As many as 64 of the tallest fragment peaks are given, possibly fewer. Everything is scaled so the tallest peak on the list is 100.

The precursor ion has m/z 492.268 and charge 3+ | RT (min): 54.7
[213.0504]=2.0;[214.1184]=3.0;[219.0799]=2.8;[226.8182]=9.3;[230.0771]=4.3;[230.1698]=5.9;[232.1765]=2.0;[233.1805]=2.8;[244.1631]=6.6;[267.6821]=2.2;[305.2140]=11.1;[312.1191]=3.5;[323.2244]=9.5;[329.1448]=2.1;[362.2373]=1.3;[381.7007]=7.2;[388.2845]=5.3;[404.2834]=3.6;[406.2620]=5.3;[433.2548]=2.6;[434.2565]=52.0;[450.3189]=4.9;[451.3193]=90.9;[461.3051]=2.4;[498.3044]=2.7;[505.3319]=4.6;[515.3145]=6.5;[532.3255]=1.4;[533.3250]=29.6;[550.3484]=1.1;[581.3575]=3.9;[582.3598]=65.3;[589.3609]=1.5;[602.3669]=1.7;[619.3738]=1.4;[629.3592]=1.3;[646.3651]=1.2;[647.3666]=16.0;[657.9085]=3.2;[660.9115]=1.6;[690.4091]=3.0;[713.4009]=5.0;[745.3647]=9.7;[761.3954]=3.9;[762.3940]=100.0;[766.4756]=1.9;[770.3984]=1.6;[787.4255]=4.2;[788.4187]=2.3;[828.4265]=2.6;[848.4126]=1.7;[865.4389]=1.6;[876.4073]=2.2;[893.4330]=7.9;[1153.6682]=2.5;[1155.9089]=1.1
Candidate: [+304.2071]-EVNDMMK[+304.2071], near certain
Chemical formula: C50[13C]14H109N11[15N]4O19S2
Calculated monoisotopic mass: 1473.7817 Da
Intensity explained: 79%
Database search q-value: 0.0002
Protein match: Uncharacterized protein (Bd2737, Q6MJN5)
Position in protein: 96-102
Marked peaks: 214.1184 internal VN | 230.0771 internal ND | 305.2140 cleaved tag | 329.1448 internal VND | 406.2620 a(1) | 434.2565 b(1) | 451.3193 y(1) | 505.3319 a(2) | 515.3145 b(2)-H2O | 533.3250 b(2) | 582.3598 y(2) | 619.3738 a(3) | 629.3592 b(3)-H2O | 647.3666 b(3) | 713.4009 y(3) | 745.3647 b(4)-NH3 | 762.3940 b(4) | 828.4265 y(4) | 865.4389 a(5) | 876.4073 b(5)-NH3 | 893.4330 b(5)

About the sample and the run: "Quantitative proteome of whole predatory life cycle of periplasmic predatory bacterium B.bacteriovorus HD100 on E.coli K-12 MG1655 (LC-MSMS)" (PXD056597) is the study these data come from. The biological material was derived from Bdellovibrio bacteriovorus HD100. Sample details: strain: HD100 and K-12 MG1655; material: cell pellet; genotype: wild type; medium: Ca/HEPES buffer. Proteolytic enzyme: trypsin. Spectrometer: Orbitrap Fusion Lumos.